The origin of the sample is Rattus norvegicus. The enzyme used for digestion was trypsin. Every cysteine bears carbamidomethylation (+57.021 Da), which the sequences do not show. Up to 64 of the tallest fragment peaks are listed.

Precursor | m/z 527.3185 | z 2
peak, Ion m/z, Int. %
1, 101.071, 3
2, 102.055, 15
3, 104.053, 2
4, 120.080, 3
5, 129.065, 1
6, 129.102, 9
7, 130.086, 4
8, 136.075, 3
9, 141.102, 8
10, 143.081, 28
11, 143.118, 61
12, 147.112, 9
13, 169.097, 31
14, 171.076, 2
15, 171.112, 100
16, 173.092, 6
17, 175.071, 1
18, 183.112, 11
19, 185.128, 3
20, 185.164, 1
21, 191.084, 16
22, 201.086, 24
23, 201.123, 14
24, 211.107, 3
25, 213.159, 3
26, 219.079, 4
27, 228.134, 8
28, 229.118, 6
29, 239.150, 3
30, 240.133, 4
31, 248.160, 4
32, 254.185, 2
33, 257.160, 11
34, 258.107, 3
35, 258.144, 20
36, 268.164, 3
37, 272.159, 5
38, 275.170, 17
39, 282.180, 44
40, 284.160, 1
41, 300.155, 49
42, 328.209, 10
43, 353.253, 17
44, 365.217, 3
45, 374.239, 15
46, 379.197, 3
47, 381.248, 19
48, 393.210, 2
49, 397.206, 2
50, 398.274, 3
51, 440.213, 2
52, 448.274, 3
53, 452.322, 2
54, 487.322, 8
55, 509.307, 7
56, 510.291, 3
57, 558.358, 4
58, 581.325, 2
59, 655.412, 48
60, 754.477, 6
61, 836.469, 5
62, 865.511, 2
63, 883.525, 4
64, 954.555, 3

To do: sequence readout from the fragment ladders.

The precursor, m/z 527.3185 with charge state 2+, has neutral mass 1052.622 Da.

y fragments, read from the C-terminus, starting with one water and one proton (19.018):
y1 147.112: +128.094 = K
y2 275.170: +128.058 = Q
y3 374.239: +99.069 = V
y4 487.322: +113.083 = L/I
y5 558.358: +71.036 = A
y6 655.412: +97.054 = P
y7 754.477: +99.065 = V
y8 883.525: +129.048 = E
y9 954.555: +71.030 = A
MH+ - last y ion: 99.07 = V

Reading from the N-terminal end, the b series starts at a proton (1.007):
b2 171.112: +170.105 = a gap that could be A + V, or G + L/I
b3 300.155: +129.043 = E

The matched peptide is VAEVPALVQK, calculated mass 1052.623 Da. The mass differences alone cannot distinguish L from I.

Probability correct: 0.99
Fragment annotation:
  101.071 imm Q
  102.055 imm E
  129.102 y1-H2O+
  130.086 y1-NH3+
  141.102 internal-PA-CO
  143.118 a2+
  147.112 y1+
  169.097 internal-PA
  171.112 b2+
  173.092 internal-AE-CO
  185.128 internal-AL
  185.164 internal-LV-CO
  201.086 internal-AE
  201.123 internal-EV-CO
  211.107 internal-EV-H2O
  213.159 internal-LV
  228.134 internal-VQ
  229.118 internal-EV
  257.160 y2-H2O+
  258.144 y2-NH3+
  268.164 internal-VPA
  272.159 a3+
  275.170 y2+
  282.180 internal-PAL
  300.155 b3+
  328.209 y6++
  374.239 y3+
  381.248 internal-VPAL
  397.206 internal-AEVP
  487.322 y4+
  509.307 internal-PALVQ
  558.358 y5+
  655.412 y6+
  754.477 y7+
  865.511 y8-H2O+
  883.525 y8+
  954.555 y9+